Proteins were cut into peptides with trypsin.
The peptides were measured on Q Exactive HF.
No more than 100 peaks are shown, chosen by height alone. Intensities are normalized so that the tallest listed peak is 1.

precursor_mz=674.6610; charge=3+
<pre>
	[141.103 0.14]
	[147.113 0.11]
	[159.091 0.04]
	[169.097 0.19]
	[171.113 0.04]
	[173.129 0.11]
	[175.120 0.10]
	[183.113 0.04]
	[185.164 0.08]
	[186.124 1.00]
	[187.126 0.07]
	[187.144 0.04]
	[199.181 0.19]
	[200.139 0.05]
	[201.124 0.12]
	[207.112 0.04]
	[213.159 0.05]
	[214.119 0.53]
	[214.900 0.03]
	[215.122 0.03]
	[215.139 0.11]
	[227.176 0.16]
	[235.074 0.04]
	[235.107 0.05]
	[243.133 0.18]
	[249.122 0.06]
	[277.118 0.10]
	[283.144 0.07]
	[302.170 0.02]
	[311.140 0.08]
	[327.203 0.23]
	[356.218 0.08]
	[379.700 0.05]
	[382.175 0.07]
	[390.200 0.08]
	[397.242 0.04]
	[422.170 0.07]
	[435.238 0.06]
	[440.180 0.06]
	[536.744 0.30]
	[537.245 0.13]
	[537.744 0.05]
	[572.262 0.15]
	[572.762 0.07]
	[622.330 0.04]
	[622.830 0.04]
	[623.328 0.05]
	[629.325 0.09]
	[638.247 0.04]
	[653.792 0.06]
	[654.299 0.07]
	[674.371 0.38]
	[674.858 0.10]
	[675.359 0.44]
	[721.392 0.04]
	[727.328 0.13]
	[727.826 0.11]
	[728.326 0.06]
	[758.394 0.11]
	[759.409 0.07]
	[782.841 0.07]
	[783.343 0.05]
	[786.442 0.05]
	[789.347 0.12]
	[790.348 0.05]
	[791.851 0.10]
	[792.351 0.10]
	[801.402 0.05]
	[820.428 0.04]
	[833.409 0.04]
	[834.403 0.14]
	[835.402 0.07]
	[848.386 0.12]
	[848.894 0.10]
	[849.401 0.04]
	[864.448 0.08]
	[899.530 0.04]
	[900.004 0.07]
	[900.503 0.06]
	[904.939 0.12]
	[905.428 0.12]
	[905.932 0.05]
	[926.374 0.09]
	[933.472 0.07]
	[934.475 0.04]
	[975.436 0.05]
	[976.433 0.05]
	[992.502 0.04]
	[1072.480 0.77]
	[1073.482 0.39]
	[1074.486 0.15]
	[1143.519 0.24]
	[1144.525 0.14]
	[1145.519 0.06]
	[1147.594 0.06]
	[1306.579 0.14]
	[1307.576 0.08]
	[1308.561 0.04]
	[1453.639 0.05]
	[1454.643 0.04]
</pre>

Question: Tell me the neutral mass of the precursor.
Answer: With 1.00728 as the proton mass, (m/z − 1.00728) × 3 = 2020.961 Da.

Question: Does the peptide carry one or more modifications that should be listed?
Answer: Yes, report carbamidomethylation on C11 and carbamidomethylation on C14.

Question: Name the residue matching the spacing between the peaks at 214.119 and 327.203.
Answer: Subtraction gives 113.084, which matches the residue mass of leucine or isoleucine (L/I) (113.084).

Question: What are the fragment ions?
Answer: 147.113 = y1 +K, 435.238 = y3 +C[Carbamidomethyl]K, 629.325 = y5 +GH, 789.347 = y6 +C[Carbamidomethyl], 975.436 = y7 +W, 1072.480 = y8 +P, 536.744 = y8++, 1143.519 = y9 +A, 572.262 = y9++, 1306.579 = y10 +Y, 653.792 = y10++, 1453.639 = y11 +F, 727.328 = y11++, 791.851 = y12++ +E, 848.386 = y13++ +L, 904.939 = y14++ +L, 214.119 = b2 +NV, 327.203 = b3 +L, 782.841 = y12-H2O++, 933.472 = b8-NH3, 186.124 = a2, 141.103 = int(AP-CO), 169.097 = int(AP), 185.164 = int(VL-CO), 199.181 = int(LL-CO), 207.112 = int(YA-CO), 213.159 = int(VL), 215.139 = int(LE-CO), 227.176 = int(LL), 235.107 = int(YA), 243.133 = int(LE), 249.122 = int(EF-CO), 277.118 = int(EF), 283.144 = int(FY-CO), 311.140 = int(FY), 356.218 = int(LLE), 382.175 = int(FYA), 390.200 = int(LEF), 422.170 = int(EFY-H2O), 440.180 = int(EFY), 638.247 = int(PWC[Carbamidomethyl]GH), 159.091 = W immonium, 187.126 = a2 iso1, 215.122 = b2 iso1, 537.245 = y8++ iso1, 537.744 = y8++ iso2, 572.762 = y9++ iso1, 654.299 = y10++ iso1, 727.826 = y11++ iso1, 728.326 = y11++ iso2, 783.343 = y12-H2O++ iso1, 790.348 = y6 iso1, 792.351 = y12++ iso1, 848.894 = y13++ iso1, 849.401 = y13++ iso2, 934.475 = b8-NH3 iso1, 976.433 = y7 iso1, 1073.482 = y8 iso1, 1074.486 = y8 iso2, 1144.525 = y9 iso1, 1145.519 = y9 iso2, 1307.576 = y10 iso1, 1454.643 = y11 iso1

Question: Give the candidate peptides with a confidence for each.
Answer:
1) NVLLEFYAPWC[Carbamidomethyl]GHC[Carbamidomethyl]KK	0.99

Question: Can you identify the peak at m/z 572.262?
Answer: The signal at m/z 572.262 is annotated y9++: the last 9 residues (APWCGHCKK), charge 2+.